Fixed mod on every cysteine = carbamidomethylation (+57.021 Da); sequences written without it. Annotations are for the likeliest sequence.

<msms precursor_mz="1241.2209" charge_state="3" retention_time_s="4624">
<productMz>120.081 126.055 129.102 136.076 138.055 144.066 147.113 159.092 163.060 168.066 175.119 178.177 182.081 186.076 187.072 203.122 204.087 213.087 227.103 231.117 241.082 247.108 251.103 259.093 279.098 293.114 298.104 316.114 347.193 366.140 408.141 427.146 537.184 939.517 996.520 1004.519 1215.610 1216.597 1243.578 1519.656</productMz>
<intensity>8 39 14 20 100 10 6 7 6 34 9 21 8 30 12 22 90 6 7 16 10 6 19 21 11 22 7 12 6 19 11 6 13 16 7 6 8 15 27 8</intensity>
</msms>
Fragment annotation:
| m/z | ion |
|---|---|
| 129.102 | y1-H2O |
| 136.076 | imm. Y |
| 147.113 | y1 |
| 159.092 | imm. W |
| 203.122 | a2 |
| 231.117 | b2 |
| 347.193 | y3 |
| 1216.597 | y11 |
Sequences that fit:
#1 MVVGGAQAGDSGTYHCTAAEWIQDPDGSWVQ[+0.9840]VAEK (low, 45%)
Neutral mass: 3720.641 Da

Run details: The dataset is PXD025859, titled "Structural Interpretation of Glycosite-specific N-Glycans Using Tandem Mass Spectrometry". The sample: organism: Mus musculus; material: brain; treatment: sialidase. The digest was prepared with trypsin. MS2 spectra: HCD, acquired on Orbitrap Fusion Lumos.